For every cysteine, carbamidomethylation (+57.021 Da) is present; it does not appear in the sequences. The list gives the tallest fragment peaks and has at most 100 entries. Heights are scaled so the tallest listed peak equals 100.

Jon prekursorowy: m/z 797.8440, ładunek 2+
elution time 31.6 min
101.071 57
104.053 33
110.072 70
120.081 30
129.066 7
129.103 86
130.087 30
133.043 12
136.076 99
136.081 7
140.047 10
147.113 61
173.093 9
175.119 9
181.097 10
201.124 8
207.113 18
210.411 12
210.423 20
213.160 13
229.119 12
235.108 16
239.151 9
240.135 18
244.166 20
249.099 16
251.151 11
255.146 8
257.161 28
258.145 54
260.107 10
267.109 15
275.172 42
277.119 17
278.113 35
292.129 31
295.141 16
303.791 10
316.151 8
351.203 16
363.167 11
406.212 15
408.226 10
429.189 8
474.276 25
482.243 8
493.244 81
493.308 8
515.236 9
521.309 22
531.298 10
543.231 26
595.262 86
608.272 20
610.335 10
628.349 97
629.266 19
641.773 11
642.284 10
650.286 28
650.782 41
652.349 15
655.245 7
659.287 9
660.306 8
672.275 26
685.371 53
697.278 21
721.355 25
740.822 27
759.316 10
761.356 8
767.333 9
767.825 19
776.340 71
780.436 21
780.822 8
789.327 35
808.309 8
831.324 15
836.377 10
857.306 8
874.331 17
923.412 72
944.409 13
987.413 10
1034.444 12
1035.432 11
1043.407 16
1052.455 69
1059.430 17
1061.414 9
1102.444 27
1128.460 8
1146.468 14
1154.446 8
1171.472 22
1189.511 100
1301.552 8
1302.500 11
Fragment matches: 147.113 y1, 275.172 y2, 406.212 y3, 493.244 y4, 608.272 y5, 721.355 y6, 836.377 y7, 923.412 y8, 1052.455 y9, 1189.511 y10, 595.262 y10++, 659.287 y11++, 740.822 y12++, 278.113 b2, 543.231 b4, 672.275 b5, 874.331 b7, 987.413 b8, 1102.444 b9, 129.103 y1-H2O, 130.087 y1-NH3, 257.161 y2-H2O, 258.145 y2-NH3, 1034.444 y9-H2O, 1035.432 y9-NH3, 650.286 y11-H2O++, 650.782 y11-NH3++, 260.107 b2-H2O, 655.245 b5-NH3, 857.306 b7-NH3, 1171.472 b10-H2O, 1302.500 b11-H2O, 515.236 a4, 789.327 precursor-NH3++, 201.124 int. DL-CO, 229.119 int. DL, 249.099 int. HE-H2O, 267.109 int. HE, 292.129 int. YQ, 316.151 int. SDL, 429.189 int. YQH, 101.071 immonium Q, 104.053 immonium M, 110.072 immonium H, 136.076 immonium Y
Sequence: [Carbamyl]-AYQHESDLDSMQK
Posterior probability: 85%
Mods: carbamylation on the N-terminus; Matched intensity: 63%; Bonds covered: 12 of 12; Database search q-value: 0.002

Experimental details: Biological source: Actinia fragacea. Conditions of this sample: extract: SDT buffer protein extract, trypsin digest. The digest was prepared with trypsin. Instrument used: Q Exactive HF. Fragmentation used: HCD.